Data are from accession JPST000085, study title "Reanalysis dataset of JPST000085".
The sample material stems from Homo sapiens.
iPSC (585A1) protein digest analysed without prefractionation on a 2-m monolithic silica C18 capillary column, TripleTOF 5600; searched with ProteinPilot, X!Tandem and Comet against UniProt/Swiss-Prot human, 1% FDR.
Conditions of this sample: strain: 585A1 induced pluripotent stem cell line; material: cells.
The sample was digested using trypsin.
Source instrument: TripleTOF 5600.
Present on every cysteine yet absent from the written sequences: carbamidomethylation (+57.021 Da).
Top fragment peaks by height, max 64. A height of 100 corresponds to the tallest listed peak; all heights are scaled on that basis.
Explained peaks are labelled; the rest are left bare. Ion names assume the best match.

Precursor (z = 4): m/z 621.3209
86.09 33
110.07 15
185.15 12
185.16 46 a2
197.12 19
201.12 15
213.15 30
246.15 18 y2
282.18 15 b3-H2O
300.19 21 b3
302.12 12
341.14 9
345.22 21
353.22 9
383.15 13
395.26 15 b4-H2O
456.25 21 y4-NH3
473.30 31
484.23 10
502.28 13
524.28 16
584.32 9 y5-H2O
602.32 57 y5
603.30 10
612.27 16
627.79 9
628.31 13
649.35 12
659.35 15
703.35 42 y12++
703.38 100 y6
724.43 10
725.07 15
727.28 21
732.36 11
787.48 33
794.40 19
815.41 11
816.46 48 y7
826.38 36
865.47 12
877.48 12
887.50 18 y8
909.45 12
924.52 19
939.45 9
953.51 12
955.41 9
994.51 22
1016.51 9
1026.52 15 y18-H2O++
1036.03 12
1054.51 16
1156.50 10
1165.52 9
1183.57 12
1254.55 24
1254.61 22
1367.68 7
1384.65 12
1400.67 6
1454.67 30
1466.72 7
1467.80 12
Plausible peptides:
  LVSIVDSLHLEMEEALTEQVAR [0.90]
Molecular formula: C107H180N28O37S | Matched intensity: 35% | Observed mass: 2481.254 Da